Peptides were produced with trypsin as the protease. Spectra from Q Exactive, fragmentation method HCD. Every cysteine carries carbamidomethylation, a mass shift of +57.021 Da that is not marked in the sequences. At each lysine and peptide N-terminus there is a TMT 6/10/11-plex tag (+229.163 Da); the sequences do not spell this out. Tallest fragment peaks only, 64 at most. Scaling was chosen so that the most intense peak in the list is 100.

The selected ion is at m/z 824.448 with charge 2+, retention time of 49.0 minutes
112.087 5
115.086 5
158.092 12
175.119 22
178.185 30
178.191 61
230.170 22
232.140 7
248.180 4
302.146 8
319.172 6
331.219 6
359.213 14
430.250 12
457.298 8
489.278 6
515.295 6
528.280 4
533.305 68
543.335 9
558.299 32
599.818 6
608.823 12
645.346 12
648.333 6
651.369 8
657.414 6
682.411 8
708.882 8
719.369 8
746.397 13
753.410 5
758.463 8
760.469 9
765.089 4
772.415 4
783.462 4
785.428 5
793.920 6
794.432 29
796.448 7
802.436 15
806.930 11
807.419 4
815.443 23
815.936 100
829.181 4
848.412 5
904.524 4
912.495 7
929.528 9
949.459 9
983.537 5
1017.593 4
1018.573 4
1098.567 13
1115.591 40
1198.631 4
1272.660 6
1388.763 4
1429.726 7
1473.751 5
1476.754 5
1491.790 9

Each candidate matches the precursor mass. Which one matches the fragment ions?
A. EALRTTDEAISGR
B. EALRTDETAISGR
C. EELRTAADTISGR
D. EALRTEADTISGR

Answer D: EALRTEADTISGR. Number of matched b and y ions: 12 for A, 12 for B, 14 for C and 17 for D.

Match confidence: 0.99
Assignments: 112.09 is immonium R-NH3 | 158.09 is y1-NH3 | 175.12 is y1 | 230.17 is whole tag | 232.14 is y2 | 302.15 is y3-NH3 | 319.17 is y3 | 331.22 is a1 | 359.21 is b1 | 430.25 is b2 | 515.30 is y5-H2O | 533.31 is y5 | 543.34 is b3 | 558.30 is b8^2 | 599.82 is b9-H2O^2 | 608.82 is b9^2 | 645.35 is y12^2 | 648.33 is y6 | 682.41 is b4-NH3 | 708.88 is b11^2 | 719.37 is y7 | 783.46 is b5-NH3 | 815.44 is parent-H2O^2 | 815.94 is parent-NH3^2 | 848.41 is y8 | 912.50 is b6-NH3 | 929.53 is b6 | 949.46 is y9 | 983.54 is b7-NH3 | 1098.57 is b8-NH3 | 1115.59 is b8 | 1198.63 is b9-H2O | 1272.66 is y12-NH3